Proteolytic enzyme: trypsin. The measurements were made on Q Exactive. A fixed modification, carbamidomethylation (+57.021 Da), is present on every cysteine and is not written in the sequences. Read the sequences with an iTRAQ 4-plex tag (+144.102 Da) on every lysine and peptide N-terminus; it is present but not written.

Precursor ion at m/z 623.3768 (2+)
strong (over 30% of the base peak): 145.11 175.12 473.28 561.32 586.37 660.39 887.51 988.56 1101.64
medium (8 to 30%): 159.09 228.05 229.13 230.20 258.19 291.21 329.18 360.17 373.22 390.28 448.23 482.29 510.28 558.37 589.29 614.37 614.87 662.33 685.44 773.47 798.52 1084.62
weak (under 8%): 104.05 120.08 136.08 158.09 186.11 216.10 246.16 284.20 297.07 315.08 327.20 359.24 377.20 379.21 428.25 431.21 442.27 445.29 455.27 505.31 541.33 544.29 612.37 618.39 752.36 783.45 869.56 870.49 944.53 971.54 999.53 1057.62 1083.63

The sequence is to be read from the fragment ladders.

A precursor at m/z 623.3768 with charge 2+ means a neutral mass of 1244.739 Da.

y ions read from the C-terminal end; the starting point is water plus a proton (19.018):
y1 175.12: +156.10 = R
y2 246.16: +71.04 = A
y3 377.20: +131.04 = M
y4 448.23: +71.03 = A
y5 561.32: +113.09 = L/I
y6 660.39: +99.07 = V
y7 773.47: +113.08 = L/I
y8 887.51: +114.04 = N
y9 988.56: +101.05 = T
Whole peptide (MH+) minus the last y ion: 257.19 = L/I with the terminal +144.10

b series, read from the N-terminus, beginning at a proton (1.007):
b1 258.19: +257.18 = L/I with the terminal +144.10
b2 359.24: +101.05 = T
b3 473.28: +114.04 = N
b4 586.37: +113.09 = L/I
b5 685.44: +99.07 = V
b6 798.52: +113.08 = L/I
b7 869.56: +71.04 = A
From the final b ion to the whole peptide (MH+ minus water): 358.18 = a gap (residues unknown)

LTNLVIAMAR is the matched peptide, and its calculated mass is 1244.740 Da. These steps cannot tell L from I.

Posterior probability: 99%
Peak annotations: 104.05 is imm(M), 145.11 is tag ion, 158.09 is y1-NH3, 175.12 is y1, 216.10 is internal-TN, 229.13 is y2-NH3, 230.20 is a1, 246.16 is y2, 258.19 is b1, 284.20 is internal-VIA, 327.20 is internal-NLV, 329.18 is internal-TNL, 359.24 is b2, 360.17 is y3-NH3, 377.20 is y3, 428.25 is internal-TNLV, 431.21 is y4-NH3, 445.29 is a3, 448.23 is y4, 455.27 is b3-H2O, 473.28 is b3, 544.29 is y5-NH3, 558.37 is a4, 561.32 is y5, 586.37 is b4, 614.37 is p-H2O^2, 614.87 is p-NH3^2, 660.39 is y6, 685.44 is b5, 773.47 is y7, 798.52 is b6, 869.56 is b7, 870.49 is y8-NH3, 887.51 is y8, 971.54 is y9-NH3, 988.56 is y9